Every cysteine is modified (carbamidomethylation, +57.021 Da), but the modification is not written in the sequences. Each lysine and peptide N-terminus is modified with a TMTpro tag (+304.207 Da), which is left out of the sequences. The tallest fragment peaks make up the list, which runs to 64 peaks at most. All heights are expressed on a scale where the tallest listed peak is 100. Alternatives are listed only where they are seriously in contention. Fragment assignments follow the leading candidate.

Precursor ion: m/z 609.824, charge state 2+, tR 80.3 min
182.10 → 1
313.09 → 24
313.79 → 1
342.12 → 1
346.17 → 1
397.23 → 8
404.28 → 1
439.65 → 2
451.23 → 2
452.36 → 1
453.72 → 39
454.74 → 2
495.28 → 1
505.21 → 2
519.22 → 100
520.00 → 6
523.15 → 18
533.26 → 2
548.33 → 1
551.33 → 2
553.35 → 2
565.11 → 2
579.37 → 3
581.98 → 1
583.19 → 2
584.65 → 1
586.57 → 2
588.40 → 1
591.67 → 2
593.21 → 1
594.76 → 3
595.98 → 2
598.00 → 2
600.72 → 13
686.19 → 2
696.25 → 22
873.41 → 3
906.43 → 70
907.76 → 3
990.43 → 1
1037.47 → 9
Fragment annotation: [(313.09, "y2 +MY"), (523.15, "y4 +PI"), (533.26, "b2 +VE"), (696.25, "b3 +Y"), (906.43, "b5 +PI"), (1037.47, "b6 +M"), (600.72, "parent-H2O(2+)")]
Proposed peptide: VEYPIMY, 98%
Modifications: only the fixed ones
Theoretical neutral mass: 1217.6327 Da
Bonds covered: 4 of 6
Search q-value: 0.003
Protein: Glutathione S-transferase 3, mitochondrial (MGST3, O14880)
Residues: 38-44
Taxon: Homo sapiens
Observed mass: 1217.633 Da
Residues whose order the peaks leave open: V1-E2, P4-I5

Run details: The material is from Homo sapiens. The study asks how extracellular matrix remodelling in heart failure changes the RNA-binding protein hnRNPC, its localisation to the sarcomeric Z-disk, and alternative splicing. The proteomics part uses hnRNPC immunoprecipitation and TMT-labelled quantitative proteomics. The digest was prepared with trypsin. The measurements used Orbitrap Fusion Lumos as the mass spectrometer and CID for fragmentation. Fragment m/z values are accurate only to about 0.5.